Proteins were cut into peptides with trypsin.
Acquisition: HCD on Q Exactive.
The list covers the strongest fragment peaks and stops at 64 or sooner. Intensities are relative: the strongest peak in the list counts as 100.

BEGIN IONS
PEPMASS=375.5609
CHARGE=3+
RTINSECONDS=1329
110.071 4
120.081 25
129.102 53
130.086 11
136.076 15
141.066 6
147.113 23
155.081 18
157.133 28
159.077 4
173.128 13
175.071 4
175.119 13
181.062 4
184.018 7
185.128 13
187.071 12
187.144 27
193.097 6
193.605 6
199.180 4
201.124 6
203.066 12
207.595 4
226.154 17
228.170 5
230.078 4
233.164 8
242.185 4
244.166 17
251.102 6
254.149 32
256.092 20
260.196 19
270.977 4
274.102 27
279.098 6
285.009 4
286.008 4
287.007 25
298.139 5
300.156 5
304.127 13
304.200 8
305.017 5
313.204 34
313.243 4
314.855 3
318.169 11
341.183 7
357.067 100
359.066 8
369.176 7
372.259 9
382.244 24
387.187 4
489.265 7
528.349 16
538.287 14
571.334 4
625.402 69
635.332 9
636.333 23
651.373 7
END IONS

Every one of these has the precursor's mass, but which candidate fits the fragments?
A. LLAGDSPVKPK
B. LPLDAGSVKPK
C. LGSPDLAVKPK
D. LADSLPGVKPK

Answer: D, LADSLPGVKPK.

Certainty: 0.99
Peak labels: 147.113 = y1, 244.166 = y2, 372.259 = y3, 528.349 = y5, 625.402 = y6, 313.204 = y6^2, 185.128 = b2, 300.156 = b3, 387.187 = b4, 129.102 = y1-H2O, 130.086 = y1-NH3, 226.154 = y2-H2O, 369.176 = b4-H2O, 636.333 = b7-H2O, 157.133 = a2, 254.149 = int. PGV, 256.092 = int. ADS-H2O, 274.102 = int. ADS, 382.244 = int. PGVK